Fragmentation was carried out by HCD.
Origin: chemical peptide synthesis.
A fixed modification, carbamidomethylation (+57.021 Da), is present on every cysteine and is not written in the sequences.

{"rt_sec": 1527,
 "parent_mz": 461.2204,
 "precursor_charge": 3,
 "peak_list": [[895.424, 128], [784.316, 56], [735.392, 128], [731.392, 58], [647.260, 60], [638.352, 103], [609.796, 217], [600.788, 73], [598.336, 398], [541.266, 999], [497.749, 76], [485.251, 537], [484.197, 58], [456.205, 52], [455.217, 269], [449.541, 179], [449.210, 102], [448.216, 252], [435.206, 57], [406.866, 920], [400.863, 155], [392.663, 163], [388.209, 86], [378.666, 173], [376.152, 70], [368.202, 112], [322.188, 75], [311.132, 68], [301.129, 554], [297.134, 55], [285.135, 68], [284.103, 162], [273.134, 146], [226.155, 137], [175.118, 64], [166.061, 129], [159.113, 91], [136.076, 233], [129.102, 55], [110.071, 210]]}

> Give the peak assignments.
175.12: y1 +R, 322.19: y2 +F, 485.25: y3 +Y, 598.34: y4 +L, 735.39: y5 +H, 368.20: y5(2+), 895.42: y6 +C, 448.22: y6(2+), 497.75: y7(2+) +V, 541.27: y8(2+) +S, 609.80: y9(2+) +H, 406.87: y9(3+), 301.13: b2 +YH, 647.26: b5 +SVC, 784.32: b6 +H, 392.66: b6(2+), 449.21: b7(2+) +L, 600.79: y9-H2O(2+), 273.13: a2, 455.22: precursor-H2O(3+), 484.20: int(HSVC), 110.07: immonium H, 136.08: immonium Y

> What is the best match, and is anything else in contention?
YHSVCHLYFR
Certainty: secure, 99%